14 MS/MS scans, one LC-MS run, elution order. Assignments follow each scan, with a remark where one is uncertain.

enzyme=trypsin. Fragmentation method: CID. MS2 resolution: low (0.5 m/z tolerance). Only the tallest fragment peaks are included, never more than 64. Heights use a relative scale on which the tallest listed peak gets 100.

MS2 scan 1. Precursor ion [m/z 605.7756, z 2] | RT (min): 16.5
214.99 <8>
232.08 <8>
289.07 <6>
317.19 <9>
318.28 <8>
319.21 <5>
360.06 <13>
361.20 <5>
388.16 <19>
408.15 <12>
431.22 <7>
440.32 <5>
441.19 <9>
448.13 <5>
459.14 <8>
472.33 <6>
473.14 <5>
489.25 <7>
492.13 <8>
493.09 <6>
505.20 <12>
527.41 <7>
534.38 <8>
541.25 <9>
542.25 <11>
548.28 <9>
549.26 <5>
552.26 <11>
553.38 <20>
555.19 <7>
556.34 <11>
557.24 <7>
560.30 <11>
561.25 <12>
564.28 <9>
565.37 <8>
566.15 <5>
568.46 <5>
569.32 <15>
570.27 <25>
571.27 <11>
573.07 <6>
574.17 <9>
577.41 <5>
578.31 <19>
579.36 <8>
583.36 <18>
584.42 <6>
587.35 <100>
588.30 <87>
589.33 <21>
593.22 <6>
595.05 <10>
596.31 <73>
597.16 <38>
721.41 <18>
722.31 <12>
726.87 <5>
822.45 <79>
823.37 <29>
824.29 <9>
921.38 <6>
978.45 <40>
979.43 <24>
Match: AC[+57.0215]GVTSEGETAK as its M+1 isotope
How sure: 99%
Identified fragments:
* 319.21 = y3
* 448.13 = y4
* 505.20 = y5
* 721.41 = y7
* 822.45 = y8
* 921.38 = y9
* 978.45 = y10
* 232.08 = b2
* 289.07 = b3
* 388.16 = b4
* 489.25 = b5
* 431.22 = y4-NH3
* 214.99 = b2-NH3
* 360.06 = a4
* 548.28 = a6
* 596.31 = prec-H2O++
* 823.37 = y8 M+1
* 979.43 = y10 M+1

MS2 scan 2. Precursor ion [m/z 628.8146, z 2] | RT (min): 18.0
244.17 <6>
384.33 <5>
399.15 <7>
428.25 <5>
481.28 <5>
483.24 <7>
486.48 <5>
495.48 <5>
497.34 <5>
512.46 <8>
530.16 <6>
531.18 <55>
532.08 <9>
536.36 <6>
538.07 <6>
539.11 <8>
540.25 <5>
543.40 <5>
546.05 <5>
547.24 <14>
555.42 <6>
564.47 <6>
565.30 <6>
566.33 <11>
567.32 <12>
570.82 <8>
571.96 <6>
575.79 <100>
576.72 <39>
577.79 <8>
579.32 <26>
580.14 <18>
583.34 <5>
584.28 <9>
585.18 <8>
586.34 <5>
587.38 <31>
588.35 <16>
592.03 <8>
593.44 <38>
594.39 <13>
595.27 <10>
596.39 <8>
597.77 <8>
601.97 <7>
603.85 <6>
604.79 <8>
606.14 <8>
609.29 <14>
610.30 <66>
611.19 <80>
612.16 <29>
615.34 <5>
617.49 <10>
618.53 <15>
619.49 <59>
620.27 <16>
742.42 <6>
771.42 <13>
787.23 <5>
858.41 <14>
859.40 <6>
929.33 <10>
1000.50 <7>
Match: AGGAAASGGAAAEAPK
How sure: 99%
Identified fragments:
* 244.17 = y2
* 771.42 = y9
* 858.41 = y10
* 929.33 = y11
* 1000.50 = y12
* 536.36 = y13++
* 593.44 = y15++
* 399.15 = b6
* 543.40 = b8
* 742.42 = b11
* 497.34 = y5-H2O
* 584.28 = y15-H2O++
* 619.49 = prec-H2O++
* 859.40 = y10 M+1

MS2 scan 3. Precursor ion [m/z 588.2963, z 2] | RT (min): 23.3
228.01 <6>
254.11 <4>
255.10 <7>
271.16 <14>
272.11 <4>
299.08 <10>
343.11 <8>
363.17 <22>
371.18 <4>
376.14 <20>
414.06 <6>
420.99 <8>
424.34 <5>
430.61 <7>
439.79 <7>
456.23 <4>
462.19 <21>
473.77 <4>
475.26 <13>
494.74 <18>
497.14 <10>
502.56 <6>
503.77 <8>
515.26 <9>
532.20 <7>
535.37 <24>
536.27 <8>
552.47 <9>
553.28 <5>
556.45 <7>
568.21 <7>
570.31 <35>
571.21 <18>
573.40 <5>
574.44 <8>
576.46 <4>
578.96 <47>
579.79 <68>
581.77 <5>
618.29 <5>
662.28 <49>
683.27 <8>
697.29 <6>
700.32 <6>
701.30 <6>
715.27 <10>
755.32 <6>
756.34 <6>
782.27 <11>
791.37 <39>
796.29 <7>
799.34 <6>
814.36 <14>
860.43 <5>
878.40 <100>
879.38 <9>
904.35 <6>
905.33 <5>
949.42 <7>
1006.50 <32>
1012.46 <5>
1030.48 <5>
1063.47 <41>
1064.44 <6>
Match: GNVDNTVVGSGR as its M+1 isotope
How sure: 65%
Other possibilities: other (confidence 35%)
Identified fragments:
* 376.14 = y4
* 475.26 = y5
* 574.44 = y6
* 904.35 = y9
* 271.16 = b3
* 700.32 = b7
* 799.34 = b8
* 556.45 = y6-H2O
* 254.11 = b3-NH3
* 683.27 = b7-NH3
* 782.27 = b8-NH3
* 578.96 = prec-H2O++

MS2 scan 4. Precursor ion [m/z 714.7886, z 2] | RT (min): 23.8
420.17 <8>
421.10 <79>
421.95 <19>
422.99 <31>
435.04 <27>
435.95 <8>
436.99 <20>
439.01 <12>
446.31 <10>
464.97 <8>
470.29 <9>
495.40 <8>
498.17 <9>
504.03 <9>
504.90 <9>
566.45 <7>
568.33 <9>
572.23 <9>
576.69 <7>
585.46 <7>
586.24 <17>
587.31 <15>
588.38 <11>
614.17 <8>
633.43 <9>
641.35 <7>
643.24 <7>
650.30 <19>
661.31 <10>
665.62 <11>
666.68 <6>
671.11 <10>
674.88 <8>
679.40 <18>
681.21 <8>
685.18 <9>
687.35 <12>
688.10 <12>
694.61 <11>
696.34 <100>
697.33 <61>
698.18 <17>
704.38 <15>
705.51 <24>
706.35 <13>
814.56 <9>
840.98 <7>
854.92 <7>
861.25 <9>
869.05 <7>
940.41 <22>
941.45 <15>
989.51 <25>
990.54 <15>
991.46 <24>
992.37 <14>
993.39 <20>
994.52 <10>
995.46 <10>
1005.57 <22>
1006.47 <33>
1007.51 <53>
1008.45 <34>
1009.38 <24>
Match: C[+57.0215]PTEGC[+57.0215]NYEAAR as its M+1 isotope
How sure: 35%
Other possibilities: other (confidence 65%)
Identified fragments:
* 446.31 = y4
* 940.41 = y8
* 576.69 = y10-H2O++
* 470.29 = b4-H2O
* 705.51 = prec-H2O++
* 941.45 = y8 M+1

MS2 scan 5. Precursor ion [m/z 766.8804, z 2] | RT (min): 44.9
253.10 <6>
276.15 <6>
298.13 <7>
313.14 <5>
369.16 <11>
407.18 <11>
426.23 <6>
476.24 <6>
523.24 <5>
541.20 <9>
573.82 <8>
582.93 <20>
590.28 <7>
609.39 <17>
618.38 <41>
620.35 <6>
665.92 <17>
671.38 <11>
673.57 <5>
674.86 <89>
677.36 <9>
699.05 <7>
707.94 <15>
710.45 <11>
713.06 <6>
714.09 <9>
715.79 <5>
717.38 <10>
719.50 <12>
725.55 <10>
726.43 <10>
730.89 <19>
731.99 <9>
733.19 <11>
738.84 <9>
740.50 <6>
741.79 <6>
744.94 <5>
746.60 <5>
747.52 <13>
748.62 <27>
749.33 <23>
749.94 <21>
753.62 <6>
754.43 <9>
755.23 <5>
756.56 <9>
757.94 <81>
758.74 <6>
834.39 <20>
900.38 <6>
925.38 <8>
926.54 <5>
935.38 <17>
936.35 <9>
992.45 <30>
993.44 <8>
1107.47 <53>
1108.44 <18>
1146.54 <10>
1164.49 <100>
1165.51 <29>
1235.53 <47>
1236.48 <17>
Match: LAIAGN[+0.9840]GTDENSLTR
How sure: 99%
Identified fragments:
* 276.15 = y2
* 476.24 = y4
* 590.28 = y5
* 719.50 = y6
* 834.39 = y7
* 935.38 = y8
* 992.45 = y9
* 1107.47 = y10
* 1164.49 = y11
* 582.93 = y11++
* 1235.53 = y12
* 618.38 = y12++
* 674.86 = y13++
* 710.45 = y14++
* 298.13 = b3
* 369.16 = b4
* 426.23 = b5
* 541.20 = b6
* 1146.54 = y11-H2O
* 573.82 = y11-H2O++
* 609.39 = y12-H2O++
* 665.92 = y13-H2O++
* 523.24 = b6-H2O
* 925.38 = b10-H2O
* 671.38 = a8
* 757.94 = prec-H2O++
* 936.35 = y8 M+1
* 993.44 = y9 M+1
* 1108.44 = y10 M+1
* 1165.51 = y11 M+1
* 1236.48 = y12 M+1

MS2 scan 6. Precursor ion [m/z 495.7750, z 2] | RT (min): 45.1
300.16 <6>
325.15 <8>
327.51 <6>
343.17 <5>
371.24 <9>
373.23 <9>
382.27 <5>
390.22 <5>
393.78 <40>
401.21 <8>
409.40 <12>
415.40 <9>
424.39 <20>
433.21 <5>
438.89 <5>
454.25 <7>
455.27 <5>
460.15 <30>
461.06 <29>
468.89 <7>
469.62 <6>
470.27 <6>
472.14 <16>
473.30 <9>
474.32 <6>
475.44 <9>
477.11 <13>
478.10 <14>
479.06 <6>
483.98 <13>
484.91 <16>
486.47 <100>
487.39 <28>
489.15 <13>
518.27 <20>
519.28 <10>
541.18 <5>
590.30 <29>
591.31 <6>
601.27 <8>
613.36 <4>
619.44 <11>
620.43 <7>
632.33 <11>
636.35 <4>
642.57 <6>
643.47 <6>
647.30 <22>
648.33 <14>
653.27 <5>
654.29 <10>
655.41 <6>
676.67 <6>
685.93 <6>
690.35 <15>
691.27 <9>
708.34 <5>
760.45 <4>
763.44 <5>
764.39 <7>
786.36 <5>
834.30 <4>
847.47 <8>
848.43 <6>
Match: AASIEFPVR as its M+1 isotope
How sure: 98%
Identified fragments:
* 371.24 = y3
* 518.27 = y4
* 647.30 = y5
* 760.45 = y6
* 847.47 = y7
* 424.39 = y7++
* 460.15 = y8++
* 343.17 = b4
* 472.14 = b5
* 619.44 = b6
* 325.15 = b4-H2O
* 454.25 = b5-H2O
* 601.27 = b6-H2O
* 486.47 = prec-H2O++

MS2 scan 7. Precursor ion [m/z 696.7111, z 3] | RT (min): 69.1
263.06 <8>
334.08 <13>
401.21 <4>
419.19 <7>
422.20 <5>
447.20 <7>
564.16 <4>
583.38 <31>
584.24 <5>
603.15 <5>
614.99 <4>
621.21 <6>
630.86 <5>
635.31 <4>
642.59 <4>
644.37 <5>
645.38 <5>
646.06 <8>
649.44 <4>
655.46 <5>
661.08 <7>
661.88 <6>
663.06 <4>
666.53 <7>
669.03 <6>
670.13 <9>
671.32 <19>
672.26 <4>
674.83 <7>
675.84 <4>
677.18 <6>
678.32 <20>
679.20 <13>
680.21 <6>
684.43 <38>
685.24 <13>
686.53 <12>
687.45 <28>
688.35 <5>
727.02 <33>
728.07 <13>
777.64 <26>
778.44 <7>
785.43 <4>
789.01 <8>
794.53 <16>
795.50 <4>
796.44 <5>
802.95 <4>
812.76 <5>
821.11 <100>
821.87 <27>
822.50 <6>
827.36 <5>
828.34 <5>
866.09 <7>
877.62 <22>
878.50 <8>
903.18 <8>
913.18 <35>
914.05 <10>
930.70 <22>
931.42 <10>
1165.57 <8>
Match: FDALSTPVNWGVSIVPEKK as its M+1 isotope
How sure: 90%
Identified fragments:
* 678.32 = y12++
* 727.02 = y13++
* 777.64 = y14++
* 821.11 = y15++
* 877.62 = y16++
* 913.18 = y17++
* 263.06 = b2
* 334.08 = b3
* 447.20 = b4
* 635.31 = b6
* 644.37 = b12++
* 583.38 = y5-NH3
* 584.24 = y5-NH3 M+1

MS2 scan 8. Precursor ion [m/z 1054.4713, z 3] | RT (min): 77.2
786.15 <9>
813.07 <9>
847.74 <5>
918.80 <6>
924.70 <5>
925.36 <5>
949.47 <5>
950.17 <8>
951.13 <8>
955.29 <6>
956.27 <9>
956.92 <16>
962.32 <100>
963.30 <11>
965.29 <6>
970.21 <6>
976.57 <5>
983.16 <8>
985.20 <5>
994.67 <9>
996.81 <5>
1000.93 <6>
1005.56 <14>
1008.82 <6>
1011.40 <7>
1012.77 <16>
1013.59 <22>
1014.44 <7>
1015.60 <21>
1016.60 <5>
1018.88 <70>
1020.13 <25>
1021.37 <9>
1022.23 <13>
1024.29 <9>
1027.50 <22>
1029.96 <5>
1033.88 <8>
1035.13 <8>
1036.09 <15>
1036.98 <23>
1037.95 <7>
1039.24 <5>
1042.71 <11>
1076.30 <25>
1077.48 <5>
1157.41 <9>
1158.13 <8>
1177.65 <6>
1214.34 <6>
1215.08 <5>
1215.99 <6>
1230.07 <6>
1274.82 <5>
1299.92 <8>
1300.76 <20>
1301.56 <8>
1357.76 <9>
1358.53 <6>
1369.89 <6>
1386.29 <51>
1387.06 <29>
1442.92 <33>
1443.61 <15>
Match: YIIGDGNNYYDFTYVENVAYGHVC[+57.0215]ADK as its M+1 isotope
How sure: 90%
Identified fragments:
* 786.15 = y7
* 949.47 = y8
* 813.07 = y14++
* 994.67 = y17++
* 1076.30 = y18++
* 1157.41 = y19++
* 1357.76 = y23++
* 1386.29 = y24++
* 1442.92 = y25++
* 962.32 = y25+++

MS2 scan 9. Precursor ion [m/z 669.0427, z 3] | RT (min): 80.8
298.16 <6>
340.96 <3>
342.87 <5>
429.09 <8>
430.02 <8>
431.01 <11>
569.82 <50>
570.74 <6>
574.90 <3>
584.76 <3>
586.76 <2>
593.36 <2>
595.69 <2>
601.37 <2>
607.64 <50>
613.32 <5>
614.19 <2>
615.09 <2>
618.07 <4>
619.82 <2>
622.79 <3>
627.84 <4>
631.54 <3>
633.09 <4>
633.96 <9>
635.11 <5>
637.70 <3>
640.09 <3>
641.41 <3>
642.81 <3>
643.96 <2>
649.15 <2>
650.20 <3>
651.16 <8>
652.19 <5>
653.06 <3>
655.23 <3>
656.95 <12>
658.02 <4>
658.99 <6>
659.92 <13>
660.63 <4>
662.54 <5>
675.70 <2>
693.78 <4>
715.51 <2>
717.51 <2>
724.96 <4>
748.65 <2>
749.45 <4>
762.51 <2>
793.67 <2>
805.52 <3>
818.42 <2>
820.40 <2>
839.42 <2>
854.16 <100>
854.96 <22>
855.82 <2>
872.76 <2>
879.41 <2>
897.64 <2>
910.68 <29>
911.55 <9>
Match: AILPIAISGLEHLTGVDER as its M+1 isotope
How sure: 50%
Other possibilities: AILPIALSGLEHLTGVDER as its M+1 isotope (confidence 50%)
Mass alone cannot separate the I and L versions.
Identified fragments, assuming the first:
* 656.95 = y12++
* 854.16 = y16++
* 569.82 = y16+++
* 910.68 = y17++
* 607.64 = y17+++
* 298.16 = b3

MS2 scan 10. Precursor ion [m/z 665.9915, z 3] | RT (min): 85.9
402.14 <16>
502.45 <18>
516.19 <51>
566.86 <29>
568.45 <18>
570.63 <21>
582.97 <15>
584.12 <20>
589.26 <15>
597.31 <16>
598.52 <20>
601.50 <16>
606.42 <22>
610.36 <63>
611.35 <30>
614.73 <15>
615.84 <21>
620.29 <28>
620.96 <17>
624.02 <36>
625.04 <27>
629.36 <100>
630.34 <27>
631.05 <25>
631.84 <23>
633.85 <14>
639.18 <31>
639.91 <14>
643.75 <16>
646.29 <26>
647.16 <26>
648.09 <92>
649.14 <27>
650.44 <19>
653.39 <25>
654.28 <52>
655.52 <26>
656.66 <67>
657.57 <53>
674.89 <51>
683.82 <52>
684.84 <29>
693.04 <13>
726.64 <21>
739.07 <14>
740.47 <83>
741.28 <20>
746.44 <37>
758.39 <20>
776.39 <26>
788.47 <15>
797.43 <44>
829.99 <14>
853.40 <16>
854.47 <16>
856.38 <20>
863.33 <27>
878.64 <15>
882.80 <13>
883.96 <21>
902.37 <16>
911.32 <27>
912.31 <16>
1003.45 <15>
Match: unidentified

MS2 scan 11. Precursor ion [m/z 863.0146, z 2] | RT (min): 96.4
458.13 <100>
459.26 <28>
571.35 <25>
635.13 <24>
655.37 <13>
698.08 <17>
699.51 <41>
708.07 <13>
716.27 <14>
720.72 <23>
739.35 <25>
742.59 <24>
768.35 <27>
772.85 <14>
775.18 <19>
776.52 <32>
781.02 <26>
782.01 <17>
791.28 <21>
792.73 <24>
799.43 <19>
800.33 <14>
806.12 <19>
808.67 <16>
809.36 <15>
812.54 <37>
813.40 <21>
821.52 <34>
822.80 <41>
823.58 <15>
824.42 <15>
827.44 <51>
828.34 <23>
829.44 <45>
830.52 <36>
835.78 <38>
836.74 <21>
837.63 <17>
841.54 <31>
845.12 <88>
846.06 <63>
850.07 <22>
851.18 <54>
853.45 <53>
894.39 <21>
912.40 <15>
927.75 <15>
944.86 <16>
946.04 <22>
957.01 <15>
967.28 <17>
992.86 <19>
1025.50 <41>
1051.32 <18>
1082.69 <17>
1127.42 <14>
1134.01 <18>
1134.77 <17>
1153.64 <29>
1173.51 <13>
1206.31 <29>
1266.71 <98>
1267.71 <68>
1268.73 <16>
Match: AIVDSIVTLIGAIPDVK as its M+1 isotope
How sure: 99%
Identified fragments:
* 458.13 = y4
* 571.35 = y5
* 699.51 = y7
* 812.54 = y8
* 827.44 = y16++
* 799.43 = b8
* 912.40 = b9
* 1025.50 = b10
* 1082.69 = b11
* 1153.64 = b12
* 1266.71 = b13
* 853.45 = prec-H2O++
* 459.26 = y4 M+1
* 813.40 = y8 M+1
* 1267.71 = b13 M+1

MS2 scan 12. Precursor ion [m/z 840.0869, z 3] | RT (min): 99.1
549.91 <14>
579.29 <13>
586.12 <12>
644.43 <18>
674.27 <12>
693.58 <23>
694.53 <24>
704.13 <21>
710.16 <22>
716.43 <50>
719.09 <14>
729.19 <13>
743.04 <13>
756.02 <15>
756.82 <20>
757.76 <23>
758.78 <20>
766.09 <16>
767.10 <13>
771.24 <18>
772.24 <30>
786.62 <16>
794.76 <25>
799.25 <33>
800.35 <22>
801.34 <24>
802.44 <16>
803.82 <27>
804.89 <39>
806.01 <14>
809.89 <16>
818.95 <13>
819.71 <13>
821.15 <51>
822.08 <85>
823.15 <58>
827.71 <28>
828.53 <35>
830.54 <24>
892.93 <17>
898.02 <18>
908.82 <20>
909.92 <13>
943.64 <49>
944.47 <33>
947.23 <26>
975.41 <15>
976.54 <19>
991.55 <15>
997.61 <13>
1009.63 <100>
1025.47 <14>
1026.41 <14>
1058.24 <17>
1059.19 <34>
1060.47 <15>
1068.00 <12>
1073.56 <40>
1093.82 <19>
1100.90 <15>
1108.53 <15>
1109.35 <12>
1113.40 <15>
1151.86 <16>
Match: VDDAVMANIEVAVSEVQSSFHLR as its M+2 isotope
How sure: 40%
Other possibilities: other (confidence 60%)
Identified fragments:
* 943.64 = y17++
* 1151.86 = y21++
* 579.29 = b11++
* 772.24 = b15++
* 822.08 = b16++

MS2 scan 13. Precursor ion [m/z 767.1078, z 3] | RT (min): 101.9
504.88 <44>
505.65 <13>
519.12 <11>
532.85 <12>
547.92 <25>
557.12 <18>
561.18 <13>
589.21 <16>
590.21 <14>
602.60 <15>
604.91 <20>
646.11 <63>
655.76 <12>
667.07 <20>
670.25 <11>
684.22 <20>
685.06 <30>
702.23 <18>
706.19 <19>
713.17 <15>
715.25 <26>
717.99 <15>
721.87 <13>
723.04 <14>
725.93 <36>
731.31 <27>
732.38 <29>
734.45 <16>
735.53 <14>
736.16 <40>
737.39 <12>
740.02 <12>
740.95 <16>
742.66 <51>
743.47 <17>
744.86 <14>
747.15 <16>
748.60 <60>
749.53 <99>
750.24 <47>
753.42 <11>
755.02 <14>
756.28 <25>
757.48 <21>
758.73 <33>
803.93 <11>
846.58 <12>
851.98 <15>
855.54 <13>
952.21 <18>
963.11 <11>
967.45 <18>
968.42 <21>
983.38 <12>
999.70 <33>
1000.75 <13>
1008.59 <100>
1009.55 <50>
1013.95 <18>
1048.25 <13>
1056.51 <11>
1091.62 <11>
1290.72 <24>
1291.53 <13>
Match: WIDAAPAELPILPPLVDILNK as its M+1 isotope
How sure: 90%
Identified fragments:
* 1008.59 = y9
* 504.88 = y9++
* 723.04 = y13++
* 557.12 = b5
* 967.45 = b9
* 532.85 = b10++
* 1290.72 = b12
* 646.11 = b12++
* 742.66 = b14++
* 963.11 = b18++
* 1009.55 = y9 M+1
* 1291.53 = b12 M+1

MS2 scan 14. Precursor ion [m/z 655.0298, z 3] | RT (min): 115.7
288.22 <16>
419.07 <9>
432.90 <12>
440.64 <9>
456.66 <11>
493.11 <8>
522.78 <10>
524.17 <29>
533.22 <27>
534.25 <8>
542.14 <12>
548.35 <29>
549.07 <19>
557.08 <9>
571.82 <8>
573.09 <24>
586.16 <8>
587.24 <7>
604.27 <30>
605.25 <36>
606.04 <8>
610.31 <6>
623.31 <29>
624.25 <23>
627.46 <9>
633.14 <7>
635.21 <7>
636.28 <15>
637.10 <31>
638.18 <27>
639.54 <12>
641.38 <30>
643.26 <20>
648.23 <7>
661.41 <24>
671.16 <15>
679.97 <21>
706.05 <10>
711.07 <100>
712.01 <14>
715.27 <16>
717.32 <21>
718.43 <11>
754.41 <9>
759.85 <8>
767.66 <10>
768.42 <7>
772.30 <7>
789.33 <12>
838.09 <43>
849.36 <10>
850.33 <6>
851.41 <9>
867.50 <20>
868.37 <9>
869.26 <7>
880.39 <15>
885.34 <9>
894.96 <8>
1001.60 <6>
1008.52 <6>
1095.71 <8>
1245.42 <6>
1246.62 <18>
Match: EDIAIVLISQYIANMIR as its M+1 isotope
How sure: 99%
Identified fragments:
* 288.22 = y2
* 419.07 = y3
* 533.22 = y4
* 604.27 = y5
* 717.32 = y6
* 880.39 = y7
* 440.64 = y7++
* 1008.52 = y8
* 548.35 = y9++
* 605.25 = y10++
* 661.41 = y11++
* 711.07 = y12++
* 767.66 = y13++
* 542.14 = b5
* 641.38 = b6
* 754.41 = b7
* 867.50 = b8
* 679.97 = b12++
* 715.27 = b13++
* 772.30 = b14++
* 838.09 = b15++
* 894.96 = b16++
* 524.17 = b5-H2O
* 623.31 = b6-H2O or b11++
* 534.25 = y4 M+1
* 718.43 = y6 M+1
* 868.37 = b8 M+1